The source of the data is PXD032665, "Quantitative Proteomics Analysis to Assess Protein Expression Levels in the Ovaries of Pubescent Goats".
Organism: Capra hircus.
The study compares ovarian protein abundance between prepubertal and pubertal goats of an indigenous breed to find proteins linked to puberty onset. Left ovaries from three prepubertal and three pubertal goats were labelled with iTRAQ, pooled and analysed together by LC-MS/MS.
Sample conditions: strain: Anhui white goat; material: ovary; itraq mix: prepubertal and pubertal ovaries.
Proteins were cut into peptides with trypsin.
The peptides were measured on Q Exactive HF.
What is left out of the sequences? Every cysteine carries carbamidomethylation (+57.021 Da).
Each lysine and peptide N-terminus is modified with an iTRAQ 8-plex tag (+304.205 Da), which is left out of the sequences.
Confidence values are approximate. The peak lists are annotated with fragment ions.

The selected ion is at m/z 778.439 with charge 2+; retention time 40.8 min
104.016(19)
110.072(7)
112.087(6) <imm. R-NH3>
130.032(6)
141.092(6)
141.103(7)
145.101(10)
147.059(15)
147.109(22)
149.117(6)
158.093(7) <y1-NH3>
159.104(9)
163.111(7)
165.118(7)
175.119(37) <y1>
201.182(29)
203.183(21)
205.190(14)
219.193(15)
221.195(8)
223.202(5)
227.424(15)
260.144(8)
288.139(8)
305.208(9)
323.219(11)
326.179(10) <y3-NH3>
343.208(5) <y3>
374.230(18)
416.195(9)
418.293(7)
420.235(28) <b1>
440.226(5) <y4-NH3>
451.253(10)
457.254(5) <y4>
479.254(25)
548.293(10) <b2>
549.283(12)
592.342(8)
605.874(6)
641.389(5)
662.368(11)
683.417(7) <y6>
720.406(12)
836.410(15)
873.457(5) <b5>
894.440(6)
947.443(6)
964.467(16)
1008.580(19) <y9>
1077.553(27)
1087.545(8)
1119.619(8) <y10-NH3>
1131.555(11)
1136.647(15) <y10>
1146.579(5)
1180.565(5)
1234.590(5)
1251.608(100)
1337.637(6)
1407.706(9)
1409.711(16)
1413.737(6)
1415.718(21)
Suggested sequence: DQPVELLNPAR, probability 0.99
Mods: only the fixed ones
Theoretical neutral mass: 1554.8673 Da
Cleavages seen: 6 of 10
Residues whose order the peaks leave open: P3-E5, P9-A10